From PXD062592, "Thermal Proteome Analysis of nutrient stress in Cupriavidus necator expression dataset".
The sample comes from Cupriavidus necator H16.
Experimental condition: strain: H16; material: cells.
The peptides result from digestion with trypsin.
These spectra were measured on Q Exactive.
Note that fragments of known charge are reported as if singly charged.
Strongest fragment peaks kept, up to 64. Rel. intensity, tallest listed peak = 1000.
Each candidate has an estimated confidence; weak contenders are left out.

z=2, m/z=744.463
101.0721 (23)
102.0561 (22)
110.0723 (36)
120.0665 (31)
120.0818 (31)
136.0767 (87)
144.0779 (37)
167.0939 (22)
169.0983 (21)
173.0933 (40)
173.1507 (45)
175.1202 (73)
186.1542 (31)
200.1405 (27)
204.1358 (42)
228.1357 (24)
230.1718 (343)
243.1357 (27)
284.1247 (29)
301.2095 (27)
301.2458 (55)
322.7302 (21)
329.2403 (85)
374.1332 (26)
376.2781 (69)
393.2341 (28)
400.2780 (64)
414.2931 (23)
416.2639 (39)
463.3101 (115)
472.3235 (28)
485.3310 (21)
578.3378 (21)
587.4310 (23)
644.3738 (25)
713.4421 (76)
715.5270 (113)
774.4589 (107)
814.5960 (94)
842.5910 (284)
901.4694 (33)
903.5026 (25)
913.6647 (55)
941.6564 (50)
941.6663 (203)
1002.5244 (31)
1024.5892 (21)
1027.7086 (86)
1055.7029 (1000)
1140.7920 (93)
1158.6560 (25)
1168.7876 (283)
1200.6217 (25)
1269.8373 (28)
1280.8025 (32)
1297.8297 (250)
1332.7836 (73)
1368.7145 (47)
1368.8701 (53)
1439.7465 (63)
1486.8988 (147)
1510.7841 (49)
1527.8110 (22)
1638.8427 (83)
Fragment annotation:
120.0665	y1
587.4310	b1
842.5910	b4
941.6564	b5
1055.7029	b6
1168.7876	b7
1297.8297	b8
1368.8701	b9
102.0561	y1-H2O
173.0933	y2-H2O
1280.8025	b8-NH3
715.5270	a3
814.5960	a4
913.6647	a5
1027.7086	a6
1140.7920	a7
1269.8373	a8
200.1405	NI-CO internal
228.1357	NI internal
243.1357	IE internal
230.1718	cleaved tag
Top hit: [+229.1629]-K[+229.1629]GVVVNIEAT
Probability correct: 99%
Mods: a TMT 6/10/11-plex tag on the N-terminus and a TMT 6/10/11-plex tag on K1
Formula: C61[13C]8H120N14[15N]2O19
Calculated mass: 1486.9125 Da
Cleavages seen: 7 of 9
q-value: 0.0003
Taxon: Cupriavidus necator
Precursor neutral mass: 1486.911 Da